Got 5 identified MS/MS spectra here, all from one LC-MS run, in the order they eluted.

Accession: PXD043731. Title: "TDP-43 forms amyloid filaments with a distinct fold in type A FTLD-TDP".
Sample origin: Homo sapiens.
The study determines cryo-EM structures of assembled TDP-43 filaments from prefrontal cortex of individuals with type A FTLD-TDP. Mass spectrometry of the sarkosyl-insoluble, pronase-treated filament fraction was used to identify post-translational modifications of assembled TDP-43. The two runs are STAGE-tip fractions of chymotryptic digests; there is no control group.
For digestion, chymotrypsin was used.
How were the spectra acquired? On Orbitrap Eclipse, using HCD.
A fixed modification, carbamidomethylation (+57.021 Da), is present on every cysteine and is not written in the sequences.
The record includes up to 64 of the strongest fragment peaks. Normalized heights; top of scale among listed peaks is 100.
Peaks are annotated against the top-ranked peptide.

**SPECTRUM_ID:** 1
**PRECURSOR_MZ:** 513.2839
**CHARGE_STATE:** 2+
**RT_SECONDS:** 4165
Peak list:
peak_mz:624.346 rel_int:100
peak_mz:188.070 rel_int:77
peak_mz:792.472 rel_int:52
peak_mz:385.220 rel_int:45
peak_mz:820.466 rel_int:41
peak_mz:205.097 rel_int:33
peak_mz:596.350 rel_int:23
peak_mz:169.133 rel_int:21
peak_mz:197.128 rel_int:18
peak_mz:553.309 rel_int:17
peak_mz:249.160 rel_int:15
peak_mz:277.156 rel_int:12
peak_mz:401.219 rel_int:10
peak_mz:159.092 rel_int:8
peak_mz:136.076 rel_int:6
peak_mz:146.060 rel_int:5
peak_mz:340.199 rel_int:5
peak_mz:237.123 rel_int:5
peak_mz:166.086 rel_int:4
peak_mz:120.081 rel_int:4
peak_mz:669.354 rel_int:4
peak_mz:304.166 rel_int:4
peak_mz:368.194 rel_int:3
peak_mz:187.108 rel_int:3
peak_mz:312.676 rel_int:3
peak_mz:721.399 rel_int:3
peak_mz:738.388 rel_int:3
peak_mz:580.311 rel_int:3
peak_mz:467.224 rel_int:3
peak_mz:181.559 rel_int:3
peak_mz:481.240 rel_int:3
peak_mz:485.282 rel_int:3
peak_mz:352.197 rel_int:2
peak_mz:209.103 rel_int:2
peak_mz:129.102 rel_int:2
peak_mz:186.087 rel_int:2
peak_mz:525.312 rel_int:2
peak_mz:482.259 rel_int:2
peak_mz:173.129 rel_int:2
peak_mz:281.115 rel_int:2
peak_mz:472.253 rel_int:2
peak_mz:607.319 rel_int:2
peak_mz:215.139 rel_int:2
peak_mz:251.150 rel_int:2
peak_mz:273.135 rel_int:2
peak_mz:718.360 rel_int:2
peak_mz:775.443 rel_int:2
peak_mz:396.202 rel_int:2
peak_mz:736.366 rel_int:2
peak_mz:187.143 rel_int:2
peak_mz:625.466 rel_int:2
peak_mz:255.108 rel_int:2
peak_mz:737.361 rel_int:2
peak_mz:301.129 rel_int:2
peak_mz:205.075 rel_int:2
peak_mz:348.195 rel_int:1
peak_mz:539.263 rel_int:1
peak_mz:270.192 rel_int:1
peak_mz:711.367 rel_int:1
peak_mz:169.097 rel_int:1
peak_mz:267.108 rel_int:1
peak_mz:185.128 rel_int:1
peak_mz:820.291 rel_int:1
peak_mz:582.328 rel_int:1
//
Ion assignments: y1 +W 205.097; y2 +V 304.166; y3 +P 401.219; y4 +A 472.253; b2 +RL 270.192; b3 +D 385.220; b5 +PA 553.309; b5++ 277.156; b6 +A 624.346; b6++ 312.676; b7 +P 721.399; b8 +V 820.466; y7-H2O 737.361; b3-NH3 368.194; b6-NH3 607.319; b7-H2O++ 352.197; a5 525.312; a6 596.350; a8 792.472; internal PA 169.097; internal PV-CO 169.133; internal PV 197.128; immonium W 159.092
Candidates, best first:
1. RLDPAAPVW selected as M+1 [99%]

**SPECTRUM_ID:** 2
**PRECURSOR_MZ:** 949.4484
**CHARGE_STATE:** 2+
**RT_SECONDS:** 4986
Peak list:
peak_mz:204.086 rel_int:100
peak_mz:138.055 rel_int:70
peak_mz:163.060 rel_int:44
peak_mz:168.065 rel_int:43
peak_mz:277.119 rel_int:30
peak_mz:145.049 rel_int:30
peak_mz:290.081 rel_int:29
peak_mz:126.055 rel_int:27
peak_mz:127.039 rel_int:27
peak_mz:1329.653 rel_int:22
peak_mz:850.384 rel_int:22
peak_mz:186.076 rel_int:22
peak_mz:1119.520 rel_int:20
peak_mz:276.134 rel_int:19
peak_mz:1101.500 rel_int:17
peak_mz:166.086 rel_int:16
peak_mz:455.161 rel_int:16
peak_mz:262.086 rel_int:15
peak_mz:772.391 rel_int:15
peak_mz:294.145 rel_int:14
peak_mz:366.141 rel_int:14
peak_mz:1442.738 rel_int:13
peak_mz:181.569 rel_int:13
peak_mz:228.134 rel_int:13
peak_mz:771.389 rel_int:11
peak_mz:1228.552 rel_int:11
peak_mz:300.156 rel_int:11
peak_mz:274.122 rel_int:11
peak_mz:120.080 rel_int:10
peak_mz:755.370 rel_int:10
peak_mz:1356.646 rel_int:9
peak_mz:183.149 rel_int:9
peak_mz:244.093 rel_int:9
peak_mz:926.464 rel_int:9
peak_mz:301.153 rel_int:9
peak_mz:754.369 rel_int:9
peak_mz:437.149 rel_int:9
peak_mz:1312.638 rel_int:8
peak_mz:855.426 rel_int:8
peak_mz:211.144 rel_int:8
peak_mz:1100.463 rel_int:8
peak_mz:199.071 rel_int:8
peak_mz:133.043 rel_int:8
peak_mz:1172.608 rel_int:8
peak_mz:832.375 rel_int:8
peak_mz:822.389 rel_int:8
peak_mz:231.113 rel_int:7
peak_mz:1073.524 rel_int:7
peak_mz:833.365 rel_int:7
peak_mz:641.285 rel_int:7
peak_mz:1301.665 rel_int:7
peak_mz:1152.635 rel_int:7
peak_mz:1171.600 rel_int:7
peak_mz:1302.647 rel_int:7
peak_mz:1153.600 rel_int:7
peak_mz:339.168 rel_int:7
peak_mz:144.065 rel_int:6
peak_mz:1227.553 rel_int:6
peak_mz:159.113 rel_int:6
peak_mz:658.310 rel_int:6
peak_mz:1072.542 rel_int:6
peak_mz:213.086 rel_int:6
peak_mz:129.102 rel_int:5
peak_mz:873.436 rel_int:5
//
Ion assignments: y1 +F 166.086; y3 +CE 455.161; b2 +EN 244.093; b7 850.384; b10 +PTA 1119.520; b12 +PI 1329.653; b13 +I 1442.738; y2-H2O 277.119; y3-H2O 437.149; b3-H2O 339.168; b7-H2O 832.375; b10-H2O 1101.500; b12-NH3 1312.638; a7 822.389; a12 1301.665; immonium F 120.080; immonium C(cam) 133.043
Candidates, best first:
1. ENLQNNHPTAPIICEF selected as M+1 [90%]

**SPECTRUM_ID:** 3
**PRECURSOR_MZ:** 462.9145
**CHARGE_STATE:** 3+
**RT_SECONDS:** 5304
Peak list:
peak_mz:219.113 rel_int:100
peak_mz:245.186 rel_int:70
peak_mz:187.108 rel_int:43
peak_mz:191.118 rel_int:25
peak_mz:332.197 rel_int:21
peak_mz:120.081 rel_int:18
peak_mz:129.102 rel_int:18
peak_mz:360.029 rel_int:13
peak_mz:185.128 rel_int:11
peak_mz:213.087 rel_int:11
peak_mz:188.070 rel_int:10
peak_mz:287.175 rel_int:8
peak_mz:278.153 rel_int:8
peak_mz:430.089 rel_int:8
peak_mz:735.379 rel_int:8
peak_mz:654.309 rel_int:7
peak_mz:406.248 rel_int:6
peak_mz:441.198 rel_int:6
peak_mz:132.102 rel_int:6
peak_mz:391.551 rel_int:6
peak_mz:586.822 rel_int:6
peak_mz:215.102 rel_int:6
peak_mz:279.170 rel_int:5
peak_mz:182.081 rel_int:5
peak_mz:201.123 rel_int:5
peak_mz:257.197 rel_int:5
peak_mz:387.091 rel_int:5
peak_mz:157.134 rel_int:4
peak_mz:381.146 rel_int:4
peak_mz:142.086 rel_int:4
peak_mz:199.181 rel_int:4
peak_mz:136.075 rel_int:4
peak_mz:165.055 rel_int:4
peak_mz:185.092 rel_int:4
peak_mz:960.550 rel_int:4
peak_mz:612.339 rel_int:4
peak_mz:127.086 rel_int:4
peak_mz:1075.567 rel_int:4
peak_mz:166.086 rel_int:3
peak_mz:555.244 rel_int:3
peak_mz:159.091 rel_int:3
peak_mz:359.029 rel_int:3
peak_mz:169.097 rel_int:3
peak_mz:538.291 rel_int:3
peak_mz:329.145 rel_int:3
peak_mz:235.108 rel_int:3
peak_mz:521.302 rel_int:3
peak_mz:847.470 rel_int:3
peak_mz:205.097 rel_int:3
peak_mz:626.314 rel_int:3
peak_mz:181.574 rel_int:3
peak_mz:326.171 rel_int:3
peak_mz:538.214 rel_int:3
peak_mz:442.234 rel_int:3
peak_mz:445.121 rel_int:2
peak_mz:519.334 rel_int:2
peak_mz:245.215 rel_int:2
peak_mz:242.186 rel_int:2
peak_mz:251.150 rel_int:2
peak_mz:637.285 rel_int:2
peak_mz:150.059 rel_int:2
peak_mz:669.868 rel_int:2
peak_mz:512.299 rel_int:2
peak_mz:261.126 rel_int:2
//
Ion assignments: y1 +M 150.059; y2 +K 278.153; y3 +K 406.248; y4 +I 519.334; y7 +DNV 847.470; y8 +L 960.550; y9 +D 1075.567; y9++ 538.291; y10++ +P 586.822; y10+++ 391.551; b2 +DV 215.102; y2-NH3 261.126; b6-H2O 637.285; a2 187.108
Candidates, best first:
1. DVPDLDNVIKKM [99%]

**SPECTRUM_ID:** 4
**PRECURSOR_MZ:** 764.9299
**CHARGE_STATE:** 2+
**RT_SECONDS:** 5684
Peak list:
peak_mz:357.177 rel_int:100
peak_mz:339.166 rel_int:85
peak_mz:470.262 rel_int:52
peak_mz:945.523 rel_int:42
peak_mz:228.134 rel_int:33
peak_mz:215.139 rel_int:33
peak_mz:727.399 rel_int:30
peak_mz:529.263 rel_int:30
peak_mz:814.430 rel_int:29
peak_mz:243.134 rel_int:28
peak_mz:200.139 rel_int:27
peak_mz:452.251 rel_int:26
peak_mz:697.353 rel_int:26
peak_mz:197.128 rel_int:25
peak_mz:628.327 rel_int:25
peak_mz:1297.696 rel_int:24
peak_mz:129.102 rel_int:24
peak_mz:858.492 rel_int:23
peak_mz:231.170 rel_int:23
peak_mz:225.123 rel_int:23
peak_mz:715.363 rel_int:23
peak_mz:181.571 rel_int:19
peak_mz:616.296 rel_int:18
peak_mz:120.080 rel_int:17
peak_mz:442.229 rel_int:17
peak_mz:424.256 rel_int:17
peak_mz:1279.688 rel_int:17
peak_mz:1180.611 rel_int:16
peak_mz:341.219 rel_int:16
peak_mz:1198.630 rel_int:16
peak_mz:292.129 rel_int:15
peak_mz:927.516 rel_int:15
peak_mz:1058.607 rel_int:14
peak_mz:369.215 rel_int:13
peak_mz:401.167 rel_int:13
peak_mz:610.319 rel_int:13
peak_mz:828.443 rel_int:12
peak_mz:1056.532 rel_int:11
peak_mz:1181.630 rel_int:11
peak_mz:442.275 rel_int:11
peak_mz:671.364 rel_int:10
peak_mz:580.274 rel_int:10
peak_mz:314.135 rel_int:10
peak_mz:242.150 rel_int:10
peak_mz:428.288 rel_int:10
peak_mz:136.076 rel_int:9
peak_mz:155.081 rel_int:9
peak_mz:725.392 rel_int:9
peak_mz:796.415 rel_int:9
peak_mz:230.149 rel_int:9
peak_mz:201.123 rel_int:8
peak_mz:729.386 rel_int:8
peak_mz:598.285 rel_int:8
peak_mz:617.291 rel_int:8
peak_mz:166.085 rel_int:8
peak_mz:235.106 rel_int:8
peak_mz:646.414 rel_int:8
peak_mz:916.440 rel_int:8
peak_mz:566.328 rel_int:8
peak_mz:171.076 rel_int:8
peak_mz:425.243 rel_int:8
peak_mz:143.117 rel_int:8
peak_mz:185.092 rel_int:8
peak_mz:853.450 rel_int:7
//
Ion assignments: y2 +VL 231.170; y6 646.414; y8 +PD 858.492; y9 +S 945.523; y10 +I 1058.607; b2 +EI 243.134; b3 +N 357.177; b4 +L 470.262; b11 1198.630; b12 +V 1297.696; y9-H2O 927.516; b2-H2O 225.123; b3-H2O 339.166; b4-H2O 452.251; b11-H2O 1180.611; b12-H2O 1279.688; a2 215.139; internal SP 185.092; internal IN-CO 200.139; internal IS 201.123; internal IN 228.134; internal TK 230.149; internal PDT 314.135; internal INL 341.219; internal SPDT 401.167; internal PDTK 442.229; internal PDTKS 529.263; internal PDTKSV 628.327
Candidates, best first:
1. EINLISPDTKSVVL selected as M+1 [90%]

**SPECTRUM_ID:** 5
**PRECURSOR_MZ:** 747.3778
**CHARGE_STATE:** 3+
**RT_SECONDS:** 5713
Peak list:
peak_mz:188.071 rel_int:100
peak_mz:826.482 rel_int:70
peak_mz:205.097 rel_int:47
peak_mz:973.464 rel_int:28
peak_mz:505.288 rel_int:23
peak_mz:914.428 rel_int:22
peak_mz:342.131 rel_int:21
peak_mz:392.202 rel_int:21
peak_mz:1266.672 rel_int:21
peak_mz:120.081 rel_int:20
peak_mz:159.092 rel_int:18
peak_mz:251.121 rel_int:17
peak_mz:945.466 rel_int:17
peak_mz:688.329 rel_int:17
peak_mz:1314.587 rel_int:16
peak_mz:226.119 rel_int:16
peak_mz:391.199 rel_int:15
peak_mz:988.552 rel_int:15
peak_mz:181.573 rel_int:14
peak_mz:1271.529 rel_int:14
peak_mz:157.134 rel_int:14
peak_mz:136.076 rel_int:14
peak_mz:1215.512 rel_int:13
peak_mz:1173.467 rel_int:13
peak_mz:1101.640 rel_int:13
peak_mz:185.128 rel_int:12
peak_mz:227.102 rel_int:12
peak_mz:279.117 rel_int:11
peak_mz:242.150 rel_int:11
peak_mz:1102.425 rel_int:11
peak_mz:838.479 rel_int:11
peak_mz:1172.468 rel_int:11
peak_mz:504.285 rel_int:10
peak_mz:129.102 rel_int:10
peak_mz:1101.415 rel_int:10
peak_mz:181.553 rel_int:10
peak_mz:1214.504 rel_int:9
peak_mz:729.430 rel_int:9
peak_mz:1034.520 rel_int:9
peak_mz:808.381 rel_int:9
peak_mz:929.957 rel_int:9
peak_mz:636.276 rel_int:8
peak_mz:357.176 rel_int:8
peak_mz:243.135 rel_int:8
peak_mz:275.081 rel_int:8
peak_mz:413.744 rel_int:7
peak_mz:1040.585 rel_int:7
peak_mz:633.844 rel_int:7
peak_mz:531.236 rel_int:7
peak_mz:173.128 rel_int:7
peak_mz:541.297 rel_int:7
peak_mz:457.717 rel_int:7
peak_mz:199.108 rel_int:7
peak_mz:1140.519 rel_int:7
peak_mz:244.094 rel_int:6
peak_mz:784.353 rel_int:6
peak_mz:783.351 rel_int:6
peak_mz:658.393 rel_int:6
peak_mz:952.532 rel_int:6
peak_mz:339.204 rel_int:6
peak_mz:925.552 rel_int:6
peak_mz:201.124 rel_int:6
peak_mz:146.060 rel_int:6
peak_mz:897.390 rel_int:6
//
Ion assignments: y5 658.393; y6 +A 729.430; y7 +P 826.482; y7++ 413.744; y8 +V 925.552; y9 +D 1040.585; y11 +PE 1266.672; y11++ 633.844; b5 531.236; b9 973.464; b12 +PED 1314.587; y2-H2O 243.135; b8-H2O 808.381; a9 945.466; internal PED 342.131; immonium F 120.081
Candidates, best first:
1. ARDMGPPTFPEDVPALQREL selected as M+1 [90%]